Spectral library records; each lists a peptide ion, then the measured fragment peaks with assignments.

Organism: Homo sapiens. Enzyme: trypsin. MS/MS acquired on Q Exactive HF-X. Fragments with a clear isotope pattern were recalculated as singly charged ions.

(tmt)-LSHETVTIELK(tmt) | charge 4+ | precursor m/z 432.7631
101.071;2
102.055;26 <imm(E)>
110.071;11 <imm(H)>
120.081;4
136.076;3
159.092;3
173.129;4 <int(TV-CO)>
173.150;2
175.119;2
183.113;3 <int(TV-H2O)>
187.145;3 <int(TI-CO)>
197.129;9 <int(TI-H2O)>
201.124;3 <int(TV)>
213.087;2
215.140;3 <int(TI)>
230.171;27 <whole tag>
248.182;2
284.161;5
315.261;2 <a1>
316.130;3
343.255;6 <b1>
359.250;2 <y1-NH3>
376.277;100 <y1>
377.209;6
386.260;4
413.247;2
425.754;8
430.287;9 <b2>
434.759;5
439.751;5 <b6-H2O^2+>
444.189;4
448.756;5 <b6^2+>
477.768;2
481.270;4
489.361;42 <y2>
490.275;21 <b7-H2O^2+>
505.318;4
539.351;26 <a3>
549.335;4 <b3-H2O>
567.347;47 <b3>
600.393;12 <y3-H2O>
618.403;11 <y3>
621.408;2
668.394;14 <a4>
696.389;72 <b4>
708.459;2
751.433;14
754.413;7
761.417;2
769.441;5 <a5>
779.426;76 <b5-H2O>
797.437;95 <b5>
851.503;9
863.580;6
869.513;7
879.498;9
897.508;8
962.535;10
975.662;7
979.540;2 <b7-H2O>
980.545;41
998.557;7
1088.746;4
1185.799;2
Probability: 0.99

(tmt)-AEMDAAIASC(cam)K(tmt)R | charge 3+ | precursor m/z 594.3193
110.071;10
112.087;4 <imm(R-NH3)>
136.076;4
158.093;3 <y1-NH3>
173.150;8
175.119;22 <y1>
175.157;4
176.160;8
186.153;6
188.160;9
230.171;100 <whole tag>
248.181;7
273.213;8 <a1>
284.125;10
288.204;4
289.208;20
301.208;9 <b1>
317.203;41
376.277;21
402.256;3 <a2>
430.251;12 <b2>
473.329;18
474.333;37
487.273;8
515.352;3 <y2-NH3>
561.292;5 <b3>
586.342;5
586.414;5
587.417;19
600.321;9
601.324;15
602.326;22 <y9-NH3^2+>
676.319;34 <b4>
702.443;4
711.361;3
714.407;4
715.411;8
747.356;25 <b5>
762.415;7 <y4-NH3>
779.441;5 <y4>
816.572;4
818.394;27 <b6>
833.452;11 <y5-NH3>
850.479;12 <y5>
870.534;3
871.538;15
874.557;3
931.479;5 <b7>
949.515;6
964.565;5
1030.609;18
1033.614;11
1105.637;27 <y8>
1169.723;4
1187.733;96
1220.662;3 <y9>
1352.711;6
1467.695;9
1481.752;7
1552.789;6
1606.801;11
1624.825;62
1781.950;72
2153.302;6
Probability: 0.99

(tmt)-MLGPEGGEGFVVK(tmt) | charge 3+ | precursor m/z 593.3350
102.055;7 <imm(E)>
110.072;61
120.081;49 <imm(F)>
173.150;3
177.103;5
187.072;7
200.140;5
205.098;3
209.104;4
214.073;5
216.099;4
228.135;6
230.171;57 <whole tag>
244.093;5 <int(EGG)>
313.244;3
315.260;3
332.220;6
343.255;15
354.242;4
361.211;12 <b1>
375.273;3
376.277;87 <y1>
417.264;3
430.760;5
442.324;7
447.314;49
456.339;17
473.806;9
474.296;11 <b2>
475.345;59 <y2>
526.373;4
527.377;66
531.317;28 <b3>
560.398;18
562.378;17
565.357;5
570.383;3
574.414;21 <y3>
602.355;5
628.371;4 <b4>
636.441;21
657.416;5
664.436;86
674.442;26
685.411;5
721.485;3 <y4>
729.418;3 <a5>
735.473;28
757.414;21 <b5>
778.505;3 <y5>
787.526;11
792.495;48
814.435;11 <b6>
818.430;28
849.519;4
851.532;29
861.516;100
871.457;10 <b7>
879.527;52
964.617;11
974.601;19
992.612;7
1000.500;8 <b8>
1057.522;17 <b9>
Probability: 0.99

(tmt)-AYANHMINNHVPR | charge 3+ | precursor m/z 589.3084
101.071;4
102.055;3
104.053;5 <imm(M)>
110.072;100 <imm(H)>
112.087;6 <imm(R-NH3)>
115.087;5
120.081;5
136.076;6 <imm(Y)>
141.103;4
155.126;5
156.124;6
158.093;5 <y1-NH3>
158.131;5
158.137;8
173.150;7
175.120;29 <y1>
175.157;5
176.160;7
186.154;5
188.160;6
198.077;3
214.329;5
214.965;8
230.171;95 <whole tag>
247.197;4
248.182;6
255.146;7 <y2-NH3>
272.173;17 <y2>
273.213;6 <a1>
301.208;10 <b1>
304.163;4
313.245;4
316.205;5
330.271;3
366.154;4 <int(NNH)>
371.241;4 <y3>
376.277;15
386.262;3
464.272;10 <b2>
473.330;14
480.283;3
508.301;6 <y4>
535.310;18 <b3>
564.868;4
594.719;4
621.357;7 <a4>
622.345;3 <y5>
649.353;64 <b4>
702.439;3
732.801;4
736.388;15 <y6>
741.390;11
758.418;11 <a5>
769.385;12 <b5-NH3>
786.412;29 <b5>
849.472;16 <y7>
870.530;4
980.516;9 <y8>
1021.135;5
1701.962;6
1702.077;8
1766.150;10
1868.234;3
2197.385;22
Probability: 0.99

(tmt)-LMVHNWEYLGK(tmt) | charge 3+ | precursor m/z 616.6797
102.055;3 <imm(E)>
110.071;100 <imm(H)>
120.081;6
133.043;3
136.076;15 <imm(Y)>
159.092;24 <imm(W)>
170.060;3
173.150;3
175.119;8
188.160;3
230.171;56 <whole tag>
248.181;4
249.160;3
252.110;9 <int(HN)>
273.135;9 <int(NW-CO)>
301.130;5 <int(NW)>
315.260;6 <a1>
316.130;4 <int(WE)>
343.255;20 <b1>
376.277;16 <y1>
398.739;4
430.173;3 <int(NWE)>
433.298;58 <y2>
446.301;5 <a2>
474.296;54 <b2>
483.265;6
491.779;7
505.775;5 <b6^2+>
506.286;4
545.370;12 <a3>
546.383;33 <y3>
573.365;85 <b3>
666.433;4
682.429;16 <a4>
709.446;24 <y4>
710.423;66 <b4>
727.450;5
817.484;3
820.479;5 <y5-H2O>
824.467;69 <b5>
838.490;13 <y5>
851.443;3
874.505;8
881.488;4
947.516;6
983.569;6
993.517;7 <b6-NH3>
1011.565;11
1013.580;5
1024.569;4 <y6>
1041.575;7
1082.602;9
1094.567;7
1099.618;21
1122.563;9 <b7-NH3>
1139.588;8 <b7>
1195.689;4
1212.702;6
1232.714;3
1237.697;5
1473.829;4
1588.852;4
1702.896;3
1834.932;3
Probability: 0.99